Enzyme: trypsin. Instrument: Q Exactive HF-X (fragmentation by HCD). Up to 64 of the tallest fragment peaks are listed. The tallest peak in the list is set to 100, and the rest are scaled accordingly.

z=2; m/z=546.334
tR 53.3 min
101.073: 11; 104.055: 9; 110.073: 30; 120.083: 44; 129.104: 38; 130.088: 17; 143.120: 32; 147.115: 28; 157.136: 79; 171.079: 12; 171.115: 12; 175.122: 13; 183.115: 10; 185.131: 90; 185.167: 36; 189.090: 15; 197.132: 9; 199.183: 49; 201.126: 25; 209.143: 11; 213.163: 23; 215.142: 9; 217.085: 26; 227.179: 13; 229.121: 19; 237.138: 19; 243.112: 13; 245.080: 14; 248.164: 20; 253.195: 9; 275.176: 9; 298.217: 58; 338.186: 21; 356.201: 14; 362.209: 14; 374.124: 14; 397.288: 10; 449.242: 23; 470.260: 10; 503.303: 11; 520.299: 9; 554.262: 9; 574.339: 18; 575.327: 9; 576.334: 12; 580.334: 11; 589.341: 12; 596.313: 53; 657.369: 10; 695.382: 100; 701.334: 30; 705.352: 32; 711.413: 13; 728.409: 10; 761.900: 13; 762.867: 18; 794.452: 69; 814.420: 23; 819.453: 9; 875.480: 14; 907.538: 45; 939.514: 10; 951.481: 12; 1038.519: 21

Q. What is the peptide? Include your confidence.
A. ALLVVFSSGAK (0.99)

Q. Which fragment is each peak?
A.
m/z 120.083: imm F
m/z 129.104: y1-H2O
m/z 130.088: y1-NH3
m/z 147.115: y1
m/z 157.136: a2
m/z 185.131: b2
m/z 185.167: int(LV-CO)
m/z 199.183: int(LL-CO)
m/z 201.126: y2-NH3
m/z 213.163: int(LV)
m/z 227.179: int(LL)
m/z 275.176: y3
m/z 298.217: b3
m/z 362.209: y4
m/z 397.288: b4
m/z 449.242: y5
m/z 596.313: y6
m/z 695.382: y7
m/z 794.452: y8
m/z 907.538: y9
Apparently also in the isolation window: IDEEISHIFSEYR, charge 3, m/z 546.61; its peaks: y1 175.122, b2 229.121, y2 338.186, y4 554.262, y5 701.334, y6 814.420, y7 951.481, y8 1038.519